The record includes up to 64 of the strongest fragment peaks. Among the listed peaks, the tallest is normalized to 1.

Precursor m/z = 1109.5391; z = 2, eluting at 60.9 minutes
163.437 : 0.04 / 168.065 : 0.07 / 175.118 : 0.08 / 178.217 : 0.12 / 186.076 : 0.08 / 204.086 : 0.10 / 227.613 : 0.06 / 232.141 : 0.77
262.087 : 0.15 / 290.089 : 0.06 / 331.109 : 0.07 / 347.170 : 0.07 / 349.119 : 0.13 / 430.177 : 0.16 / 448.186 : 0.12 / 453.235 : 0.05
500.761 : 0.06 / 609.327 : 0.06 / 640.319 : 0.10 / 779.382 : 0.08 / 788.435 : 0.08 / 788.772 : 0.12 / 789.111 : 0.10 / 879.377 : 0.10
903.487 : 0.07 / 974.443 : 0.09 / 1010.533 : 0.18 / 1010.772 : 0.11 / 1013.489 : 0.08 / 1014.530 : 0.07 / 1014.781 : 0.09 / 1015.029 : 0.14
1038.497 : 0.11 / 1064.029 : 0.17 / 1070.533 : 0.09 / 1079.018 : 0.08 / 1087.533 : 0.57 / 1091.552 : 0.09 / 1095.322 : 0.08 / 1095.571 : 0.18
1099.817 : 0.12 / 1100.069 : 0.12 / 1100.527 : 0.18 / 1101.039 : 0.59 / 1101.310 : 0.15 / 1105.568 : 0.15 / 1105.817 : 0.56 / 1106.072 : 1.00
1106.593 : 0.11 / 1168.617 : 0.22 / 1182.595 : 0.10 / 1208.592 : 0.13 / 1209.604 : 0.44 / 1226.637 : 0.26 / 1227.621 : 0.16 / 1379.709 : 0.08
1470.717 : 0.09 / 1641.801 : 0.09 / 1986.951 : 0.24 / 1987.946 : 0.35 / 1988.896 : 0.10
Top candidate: TC[+57.0215]SVITC[+57.0215]GIPVTNGTPGRDGR
How sure: probable
Other contenders: n/a
Calculated monoisotopic mass: 2217.0630 Da | Mass error: +0.3 ppm | Intensity explained: 39% | Cleavages seen: 8 of 20 | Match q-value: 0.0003 | Neutral mass: 2217.064 Da
Matched peaks: 175.118 -> y1+, 232.141 -> y2+, 262.087 -> b2+, 331.109 -> b3-H2O+, 347.170 -> y3+, 349.119 -> b3+, 430.177 -> b4-H2O+, 448.186 -> b4+, 640.319 -> y6-NH3+, 879.377 -> b8+, 974.443 -> b9-H2O+, 1013.489 -> y10-NH3+, 1100.527 -> parent-H2O++, 1101.039 -> parent-NH3++, 1209.604 -> y12-NH3+, 1226.637 -> y12+, 1379.709 -> y14-NH3+, 1986.951 -> b19+, 1987.946 -> b19+ iso1

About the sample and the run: The sample material stems from Macaca mulatta. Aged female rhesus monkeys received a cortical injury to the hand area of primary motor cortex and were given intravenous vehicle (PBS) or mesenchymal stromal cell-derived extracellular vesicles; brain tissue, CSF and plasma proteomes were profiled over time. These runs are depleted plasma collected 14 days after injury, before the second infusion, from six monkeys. Protease used: trypsin. Tandem mass spectra were obtained on Orbitrap Fusion Lumos by means of HCD fragmentation.